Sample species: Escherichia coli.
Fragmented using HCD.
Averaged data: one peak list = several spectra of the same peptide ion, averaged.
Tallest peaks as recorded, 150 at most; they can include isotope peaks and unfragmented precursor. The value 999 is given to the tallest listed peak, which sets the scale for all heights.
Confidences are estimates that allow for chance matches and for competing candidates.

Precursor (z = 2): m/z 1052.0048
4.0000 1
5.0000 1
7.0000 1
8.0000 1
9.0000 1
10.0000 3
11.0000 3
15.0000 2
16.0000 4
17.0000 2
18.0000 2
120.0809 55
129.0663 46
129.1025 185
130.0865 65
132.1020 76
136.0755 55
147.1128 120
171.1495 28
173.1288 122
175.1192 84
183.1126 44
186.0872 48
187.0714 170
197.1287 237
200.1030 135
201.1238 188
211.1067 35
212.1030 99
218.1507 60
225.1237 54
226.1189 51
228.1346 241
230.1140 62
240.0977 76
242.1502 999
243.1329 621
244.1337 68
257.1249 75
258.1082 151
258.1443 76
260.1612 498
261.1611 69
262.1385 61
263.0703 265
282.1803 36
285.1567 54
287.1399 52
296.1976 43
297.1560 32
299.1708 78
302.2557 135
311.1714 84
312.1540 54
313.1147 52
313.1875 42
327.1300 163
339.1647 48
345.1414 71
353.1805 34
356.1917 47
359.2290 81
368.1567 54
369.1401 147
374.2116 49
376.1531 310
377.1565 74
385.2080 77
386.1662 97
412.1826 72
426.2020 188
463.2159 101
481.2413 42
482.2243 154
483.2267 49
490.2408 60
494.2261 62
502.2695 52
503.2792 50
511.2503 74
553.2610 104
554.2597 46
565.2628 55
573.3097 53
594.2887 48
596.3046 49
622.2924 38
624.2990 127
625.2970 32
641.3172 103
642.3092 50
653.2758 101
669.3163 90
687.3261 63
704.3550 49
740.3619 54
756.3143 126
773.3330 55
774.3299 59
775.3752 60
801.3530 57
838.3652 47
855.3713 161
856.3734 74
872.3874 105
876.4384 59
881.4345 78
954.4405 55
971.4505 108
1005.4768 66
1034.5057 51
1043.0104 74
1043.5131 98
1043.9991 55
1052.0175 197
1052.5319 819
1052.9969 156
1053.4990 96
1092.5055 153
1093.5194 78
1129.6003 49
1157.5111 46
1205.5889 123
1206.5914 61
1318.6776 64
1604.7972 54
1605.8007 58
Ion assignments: 132.1020 (y1), 260.1612 (y2), 359.2290 (y3), 187.0714 (b2), 385.2080 (b4), 641.3172 (b7), 801.3530 (b8), 872.3874 (b9), 971.4505 (b10), 1157.5111 (b12), 242.1502 (y2-H2O), 243.1329 (y2-NH3), 481.2413 (b5-H2O), 482.2243 (b5-NH3), 553.2610 (b6-NH3), 624.2990 (b7-NH3), 855.3713 (b9-NH3), 954.4405 (b10-NH3), 258.1443 (a3), 1043.0104 (precursor-H2O^2), 1052.0175 (precursor^2), 226.1189 (internal GSV-H2O), 244.1337 (internal GSV), 257.1249 (internal NAA), 285.1567 (internal VNA), 313.1875 (internal VVN), 327.1300 (internal DQT-H2O), 345.1414 (internal DQT), 356.1917 (internal VNAA), 261.1611 (y2 isotope), 483.2267 (b5-NH3 isotope), 554.2597 (b6-NH3 isotope), 625.2970 (b7-NH3 isotope), 856.3734 (b9-NH3 isotope), 1043.5131 (precursor-H2O^2 isotope), 1043.9991 (precursor-H2O^2 2nd isotope)
Likeliest peptide: GEVVNAAC[+57.0215]AVDAGSVDQTVQL (confidence 99%)
Share of listed intensity explained: 40%
Cleavages seen: 10 of 20
Protein's organism: Escherichia coli
Residues whose order the peaks leave open: G1-E2, N5-A7, D11-A12, G13-T18